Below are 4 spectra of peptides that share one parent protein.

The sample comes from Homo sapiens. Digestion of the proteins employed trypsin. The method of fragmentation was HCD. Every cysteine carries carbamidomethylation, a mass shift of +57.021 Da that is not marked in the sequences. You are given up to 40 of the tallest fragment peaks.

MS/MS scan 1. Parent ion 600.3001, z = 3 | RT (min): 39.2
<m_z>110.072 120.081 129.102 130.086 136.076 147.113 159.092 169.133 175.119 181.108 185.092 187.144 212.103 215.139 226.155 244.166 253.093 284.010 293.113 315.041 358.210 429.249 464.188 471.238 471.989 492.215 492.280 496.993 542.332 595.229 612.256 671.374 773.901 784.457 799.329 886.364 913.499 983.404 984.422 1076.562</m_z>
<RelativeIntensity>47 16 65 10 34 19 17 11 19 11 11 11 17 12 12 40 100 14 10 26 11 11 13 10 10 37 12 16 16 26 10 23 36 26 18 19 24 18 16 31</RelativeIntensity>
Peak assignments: 110.072 = immonium H | 129.102 = y(1)-H2O | 130.086 = y(1)-NH3 | 136.076 = immonium Y | 147.113 = y(1) | 212.103 = internal PN | 226.155 = y(2)-H2O | 244.166 = y(2) | 253.093 = b(2) | 293.113 = internal YE | 358.210 = y(3) | 429.249 = y(4) | 464.188 = b(4) | 471.238 = internal PNMK | 542.332 = y(5) | 595.229 = b(5) | 671.374 = y(6) | 773.901 = y(13)++ | 784.457 = y(7) | 913.499 = y(8) | 1076.562 = y(9)
Top hit: HDPNMKYELQ(deam)LANPK (confidence 99%)

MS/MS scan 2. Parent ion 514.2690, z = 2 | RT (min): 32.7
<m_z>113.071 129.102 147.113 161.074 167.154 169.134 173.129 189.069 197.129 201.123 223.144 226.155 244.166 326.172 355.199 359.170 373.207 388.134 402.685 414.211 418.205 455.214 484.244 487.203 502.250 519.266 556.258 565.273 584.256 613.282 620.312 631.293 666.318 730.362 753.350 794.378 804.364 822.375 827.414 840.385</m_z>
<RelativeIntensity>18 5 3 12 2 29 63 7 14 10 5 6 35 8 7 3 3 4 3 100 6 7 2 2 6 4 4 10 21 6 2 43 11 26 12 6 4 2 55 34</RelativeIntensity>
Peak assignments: 129.102 = y(1)-H2O | 147.113 = y(1) | 169.134 = internal PV-CO | 173.129 = a(2) | 197.129 = internal PV | 201.123 = b(2) | 226.155 = y(2)-H2O | 244.166 = y(2) | 326.172 = internal PVE | 355.199 = y(3)-H2O | 373.207 = y(3) | 388.134 = internal EEQ(deam) | 414.211 = y(7)++ | 455.214 = internal PVEE | 484.244 = y(4)-H2O | 487.203 = internal VEEQ(deam) | 502.250 = y(4) | 584.256 = internal PVEEQ(deam) | 613.282 = y(5)-H2O | 631.293 = y(5) | 730.362 = y(6) | 827.414 = y(7)
Top hit: SLPVEEQ(deam)PK (confidence 99%)

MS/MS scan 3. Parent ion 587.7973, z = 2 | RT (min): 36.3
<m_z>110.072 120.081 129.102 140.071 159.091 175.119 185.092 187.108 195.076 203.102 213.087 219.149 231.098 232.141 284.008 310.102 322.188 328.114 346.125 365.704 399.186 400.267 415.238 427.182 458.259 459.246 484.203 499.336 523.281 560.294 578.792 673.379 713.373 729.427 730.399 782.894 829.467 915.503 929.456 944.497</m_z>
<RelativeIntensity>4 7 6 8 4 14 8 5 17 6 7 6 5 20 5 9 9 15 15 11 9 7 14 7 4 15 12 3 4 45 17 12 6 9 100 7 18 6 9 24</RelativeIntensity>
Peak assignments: 110.072 = immonium H | 120.081 = immonium F | 175.119 = y(1) | 203.102 = a(2) | 213.087 = b(2)-H2O | 231.098 = b(2) | 322.188 = y(2) | 328.114 = b(3)-H2O | 346.125 = b(3) | 365.704 = y(6)++ | 415.238 = y(7)++ | 427.182 = b(4)-H2O | 459.246 = y(3) | 484.203 = b(5)-H2O | 523.281 = y(9)++ | 560.294 = y(4) | 578.792 = precursor-H2O++ | 673.379 = y(5) | 713.373 = y(6)-NH3 | 730.399 = y(6) | 829.467 = y(7) | 944.497 = y(8)
Top hit: Q(deam)TDVGITHFR (confidence 99%)

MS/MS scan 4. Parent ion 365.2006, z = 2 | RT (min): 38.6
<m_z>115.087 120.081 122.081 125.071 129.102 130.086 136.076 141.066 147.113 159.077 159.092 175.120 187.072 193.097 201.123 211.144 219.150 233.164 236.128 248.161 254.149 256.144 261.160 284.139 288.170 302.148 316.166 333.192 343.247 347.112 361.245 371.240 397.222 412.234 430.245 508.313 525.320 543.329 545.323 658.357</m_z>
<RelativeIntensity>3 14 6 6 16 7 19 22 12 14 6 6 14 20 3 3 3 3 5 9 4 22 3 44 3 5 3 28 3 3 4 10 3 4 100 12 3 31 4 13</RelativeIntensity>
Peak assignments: 129.102 = y(1)-H2O | 130.086 = y(1)-NH3 | 147.113 = y(1) | 159.077 = a(2) | 159.092 = immonium W | 187.072 = b(2) | 211.144 = internal IP | 256.144 = internal PW-CO | 284.139 = internal PW | 316.166 = y(2)-NH3 | 333.192 = y(2) | 397.222 = internal IPW | 412.234 = y(3)-H2O | 430.245 = y(3) | 525.320 = y(4)-H2O | 543.329 = y(4) | 658.357 = y(5)
Top hit: AN(deam)IPWK (confidence 99%)

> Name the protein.
Pre-mRNA-processing-splicing factor 8 (PRPF8, Q6P2Q9).